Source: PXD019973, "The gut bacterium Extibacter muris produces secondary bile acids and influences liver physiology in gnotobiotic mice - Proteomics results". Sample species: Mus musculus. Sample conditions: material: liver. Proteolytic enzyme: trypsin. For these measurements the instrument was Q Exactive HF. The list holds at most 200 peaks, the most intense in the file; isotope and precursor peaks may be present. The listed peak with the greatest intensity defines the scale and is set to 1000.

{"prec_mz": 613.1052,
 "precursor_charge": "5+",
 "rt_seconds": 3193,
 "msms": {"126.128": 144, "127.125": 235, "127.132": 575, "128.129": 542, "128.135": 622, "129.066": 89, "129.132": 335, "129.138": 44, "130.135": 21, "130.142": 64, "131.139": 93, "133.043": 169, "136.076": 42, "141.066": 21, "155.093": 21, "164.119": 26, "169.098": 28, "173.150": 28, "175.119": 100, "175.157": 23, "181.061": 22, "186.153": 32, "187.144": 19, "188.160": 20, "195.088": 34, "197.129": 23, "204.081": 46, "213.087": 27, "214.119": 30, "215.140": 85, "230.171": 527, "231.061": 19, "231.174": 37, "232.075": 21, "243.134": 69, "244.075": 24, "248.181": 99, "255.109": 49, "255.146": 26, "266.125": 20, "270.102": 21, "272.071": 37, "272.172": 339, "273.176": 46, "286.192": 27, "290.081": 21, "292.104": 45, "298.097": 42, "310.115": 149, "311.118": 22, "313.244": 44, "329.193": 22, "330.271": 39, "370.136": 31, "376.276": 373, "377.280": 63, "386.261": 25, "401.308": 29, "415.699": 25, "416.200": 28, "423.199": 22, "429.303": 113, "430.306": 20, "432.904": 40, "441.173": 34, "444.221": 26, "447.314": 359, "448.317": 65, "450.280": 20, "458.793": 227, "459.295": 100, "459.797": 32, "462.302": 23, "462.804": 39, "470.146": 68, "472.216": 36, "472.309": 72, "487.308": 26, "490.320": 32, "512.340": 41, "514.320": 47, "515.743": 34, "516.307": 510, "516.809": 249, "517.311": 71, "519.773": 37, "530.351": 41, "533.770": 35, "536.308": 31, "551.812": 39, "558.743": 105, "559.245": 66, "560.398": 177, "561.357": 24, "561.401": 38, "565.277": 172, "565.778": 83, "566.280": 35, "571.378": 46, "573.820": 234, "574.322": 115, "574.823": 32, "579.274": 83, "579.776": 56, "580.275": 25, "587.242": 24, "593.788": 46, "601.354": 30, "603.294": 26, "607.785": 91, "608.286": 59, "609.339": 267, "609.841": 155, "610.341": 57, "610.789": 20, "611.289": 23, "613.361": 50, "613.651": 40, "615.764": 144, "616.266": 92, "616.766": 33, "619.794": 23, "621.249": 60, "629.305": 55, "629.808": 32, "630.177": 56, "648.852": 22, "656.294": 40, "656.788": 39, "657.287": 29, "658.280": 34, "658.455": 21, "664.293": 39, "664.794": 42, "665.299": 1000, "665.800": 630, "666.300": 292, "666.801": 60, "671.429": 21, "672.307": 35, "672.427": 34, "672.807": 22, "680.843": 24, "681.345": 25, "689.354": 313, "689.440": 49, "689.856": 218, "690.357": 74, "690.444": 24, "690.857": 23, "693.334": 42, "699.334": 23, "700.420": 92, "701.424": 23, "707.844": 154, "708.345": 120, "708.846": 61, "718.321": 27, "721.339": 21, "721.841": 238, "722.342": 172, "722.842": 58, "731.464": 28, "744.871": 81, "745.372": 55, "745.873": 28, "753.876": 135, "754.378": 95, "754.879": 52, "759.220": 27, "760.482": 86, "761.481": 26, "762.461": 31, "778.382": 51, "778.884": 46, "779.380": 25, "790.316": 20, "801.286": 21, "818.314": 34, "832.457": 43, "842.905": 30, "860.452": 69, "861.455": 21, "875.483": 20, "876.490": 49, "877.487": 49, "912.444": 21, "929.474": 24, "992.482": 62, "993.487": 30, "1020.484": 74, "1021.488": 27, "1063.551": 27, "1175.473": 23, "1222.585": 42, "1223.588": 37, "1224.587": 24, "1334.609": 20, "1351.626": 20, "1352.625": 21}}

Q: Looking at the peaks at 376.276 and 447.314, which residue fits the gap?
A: Measured gap 71.038 versus residue mass 71.037: a match to alanine (A).

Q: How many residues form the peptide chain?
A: The peptide has 22 residues.

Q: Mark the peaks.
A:
y1 +K[TMT6plex]: 376.276
y2 +A: 447.314
y3 +L: 560.398
y4 +E: 689.440
y5 +A: 760.482
y6²⁺ +R: 458.793
y7²⁺ +D: 516.307
y8²⁺ +D: 573.820
y9²⁺ +A: 609.339
y10²⁺ +C[Carbamidomethyl]: 689.354
y11²⁺ +E: 753.876
y16³⁺: 681.345
b2 +VN: 214.119
b3 +K[TMT6plex]: 571.378
b3²⁺: 286.192
b4 +E: 700.420
b5 +C[Carbamidomethyl]: 860.452
b6 +C[Carbamidomethyl]: 1020.484
b7²⁺ +H: 579.274
b8²⁺ +G: 607.785
b9²⁺ +D: 665.299
b10²⁺ +L: 721.841
b11²⁺ +L: 778.382
b12²⁺ +E: 842.905
y2-H2O: 429.303
y4-H2O: 671.429
y6-NH3²⁺: 450.280
y10-NH3²⁺: 680.843
y11-H2O²⁺: 744.871
b9-H2O²⁺: 656.294
b21-H2O²⁺: 1334.609
a4: 672.427
a5: 832.457
a6: 992.482
internal HG: 195.088
internal C[Carbamidomethyl]A-CO: 204.081
internal LE-CO: 215.140
internal DD: 231.061
internal C[Carbamidomethyl]A: 232.075
internal LE: 243.134
internal C[Carbamidomethyl]H-CO: 270.102
internal EC[Carbamidomethyl]-H2O: 272.071
internal EC[Carbamidomethyl]: 290.081
internal C[Carbamidomethyl]H: 298.097
internal HGD: 310.115
internal HGDL: 423.199
internal C[Carbamidomethyl]HGD: 470.146
internal DRAE: 472.216
internal NK[TMT6plex]: 472.309
internal K[TMT6plex]E: 487.308
internal NK[TMT6plex]E: 601.354
immonium C(cam): 133.043
cleaved tag: 230.171
tag reporter: 126.128
tag reporter: 127.125
tag reporter: 127.132
tag reporter: 128.129
tag reporter: 128.135
tag reporter: 129.132
tag reporter: 129.138
tag reporter: 130.135
tag reporter: 130.142
tag reporter: 131.139
cleaved tag isotope: 231.174
internal HGD isotope: 311.118
y1 isotope: 377.280
y2-H2O isotope: 430.306
y2 isotope: 448.317
y6²⁺ isotope: 459.295
y6²⁺ 2nd isotope: 459.797
y7²⁺ isotope: 516.809
y7²⁺ 2nd isotope: 517.311
y3 isotope: 561.401
y8²⁺ isotope: 574.322
y8²⁺ 2nd isotope: 574.823
b7²⁺ isotope: 579.776
b7²⁺ 2nd isotope: 580.275
b8²⁺ isotope: 608.286
y9²⁺ isotope: 609.841
y9²⁺ 2nd isotope: 610.341
b9²⁺ isotope: 665.800
b9²⁺ 2nd isotope: 666.300
b9²⁺ 3rd isotope: 666.801
y10²⁺ isotope: 689.856
y10²⁺ 2nd isotope: 690.357
y4 isotope: 690.444
y10²⁺ 3rd isotope: 690.857
b4 isotope: 701.424
b10²⁺ isotope: 722.342
b10²⁺ 2nd isotope: 722.842
y11-H2O²⁺ isotope: 745.372
y11-H2O²⁺ 2nd isotope: 745.873
y11²⁺ isotope: 754.378
y11²⁺ 2nd isotope: 754.879
y5 isotope: 761.481
b11²⁺ isotope: 778.884
b11²⁺ 2nd isotope: 779.380
b5 isotope: 861.455
a6 isotope: 993.487
b6 isotope: 1021.488

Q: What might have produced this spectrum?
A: VNK[TMT6plex]EC[Carbamidomethyl]C[Carbamidomethyl]HGDLLEC[Carbamidomethyl]ADDRAELAK[TMT6plex]
Confidence: very high

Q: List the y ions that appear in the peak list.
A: y1, y2, y3, y4, y5, y6, y7, y8, y9, y10, y11 and y16.

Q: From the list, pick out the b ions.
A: b2, b3, b4, b5, b6, b7, b8, b9, b10, b11 and b12.

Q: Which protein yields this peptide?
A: Albumin (Alb, P07724), residues 265 to 286.